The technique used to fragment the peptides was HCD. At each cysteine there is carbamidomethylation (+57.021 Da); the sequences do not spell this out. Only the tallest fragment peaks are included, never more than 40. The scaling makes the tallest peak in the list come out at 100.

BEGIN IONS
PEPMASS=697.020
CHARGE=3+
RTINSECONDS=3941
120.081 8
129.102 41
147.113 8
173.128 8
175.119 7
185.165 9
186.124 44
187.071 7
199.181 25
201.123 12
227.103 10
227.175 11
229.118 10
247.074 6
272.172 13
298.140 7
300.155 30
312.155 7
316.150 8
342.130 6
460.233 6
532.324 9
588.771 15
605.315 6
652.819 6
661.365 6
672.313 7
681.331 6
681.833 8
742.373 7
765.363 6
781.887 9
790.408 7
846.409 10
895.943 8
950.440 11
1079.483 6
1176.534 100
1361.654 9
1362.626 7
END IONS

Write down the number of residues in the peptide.
Its length is 18 residues.

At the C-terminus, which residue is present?
R = arginine.

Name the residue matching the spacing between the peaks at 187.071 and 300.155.
Spacing 113.084 -> leucine or isoleucine (L/I), residue mass 113.084.

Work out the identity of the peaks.
mz,ion
120.08,immonium F
173.13,internal-SL-CO
175.12,y1
186.12,internal-GK
187.07,b2
201.12,internal-SL
227.10,internal-PE
229.12,internal-DI
272.17,y2
298.14,internal-VES-H2O
300.16,b3
316.15,internal-VES
532.32,y4
588.77,y9(2+)
652.82,y10(2+)
661.37,y5
681.33,y11(2+)
681.83,y11(2+) 13C
790.41,y6
950.44,y7
1079.48,y8
1176.53,y9
1361.65,y11

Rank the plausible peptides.
ADIVESLGKPECEEFLPR
Posterior probability: 90%

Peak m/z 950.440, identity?
The identity of the m/z 950.440 peak is y7: the last 7 residues (CEEFLPR), charge 1+.

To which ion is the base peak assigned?
The peak at m/z 1176.534 comes from y9, that is, the last 9 residues (PECEEFLPR), charge 1+.

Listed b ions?
b2 and b3.